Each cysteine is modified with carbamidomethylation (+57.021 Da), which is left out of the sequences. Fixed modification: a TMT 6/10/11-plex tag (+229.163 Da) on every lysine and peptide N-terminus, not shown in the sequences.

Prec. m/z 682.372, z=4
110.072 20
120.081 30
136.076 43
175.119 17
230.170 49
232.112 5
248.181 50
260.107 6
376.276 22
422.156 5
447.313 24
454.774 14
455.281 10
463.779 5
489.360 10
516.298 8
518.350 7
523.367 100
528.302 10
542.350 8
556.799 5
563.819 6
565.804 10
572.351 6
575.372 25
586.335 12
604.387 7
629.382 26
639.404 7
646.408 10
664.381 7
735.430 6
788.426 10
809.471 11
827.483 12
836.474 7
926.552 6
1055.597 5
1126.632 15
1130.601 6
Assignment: LAQSPTVEAIVCVPGNGGTAGAAK (fairly high, 90%)
Modified residues: only the fixed ones
Chemical formula: C112[13C]8H202N30[15N]2O37S
Share of listed intensity explained: 35%
Cleavages seen: 11 of 23
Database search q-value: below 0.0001
Organism: Synechococcus elongatus
Order taken from the database: L1-Q3, P5-T6, I10-T19
Fragment annotation: 230.170 [intact tag], 629.382 [b4], 575.372 [y4], 447.313 [y2], 376.276 [y1], 1126.632 [b9], 827.483 [b6], 809.471 [b6-18], 646.408 [y5], 542.350 [b3], 518.350 [y3], 926.552 [b7], 1055.597 [b8], 556.799 [y11-17^2]

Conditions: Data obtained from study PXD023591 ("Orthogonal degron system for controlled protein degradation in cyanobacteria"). The material is from Synechococcus elongatus PCC 7942 = FACHB-805. Recorded for this sample: strain: PCC 7942; method: TMT labelling, nanoLC-MS/MS Q Exactive HF-X, HCD DDA; mixed conditions: uninduced, 2 h induced, 4 h induced degron system (3 replicates each). Digestion of the proteins employed trypsin.